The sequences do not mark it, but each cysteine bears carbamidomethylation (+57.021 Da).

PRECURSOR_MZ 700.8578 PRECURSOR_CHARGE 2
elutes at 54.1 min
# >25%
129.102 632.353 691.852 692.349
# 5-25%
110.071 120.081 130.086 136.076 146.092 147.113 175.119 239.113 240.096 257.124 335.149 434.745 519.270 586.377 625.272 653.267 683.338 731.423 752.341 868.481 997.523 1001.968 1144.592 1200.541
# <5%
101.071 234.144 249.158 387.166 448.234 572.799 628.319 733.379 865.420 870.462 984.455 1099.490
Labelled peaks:
101.071: a1
110.071: imm. H
120.081: imm. F
175.119: y1
239.113: b2-H2O
240.096: b2-NH3
257.124: b2
335.149: y2
387.166: b3-NH3
434.745: y7++
448.234: y3
519.270: y4
572.799: y9++
628.319: y10-NH3++
632.353: y5
653.267: b5-NH3
691.852: precursor-H2O++
692.349: precursor-NH3++
731.423: y6
752.341: b6-NH3
865.420: b7-NH3
868.481: y7
997.523: y8
1144.592: y9
Best candidate: QQFEHVIALCR, probability 0.50; alternatively QQFEHVIAICR, probability 0.50
The I/L forms fit the peaks equally well.

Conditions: Protein cleavage by trypsin. Fragment spectra were generated by HCD and measured on Orbitrap Exploris 480.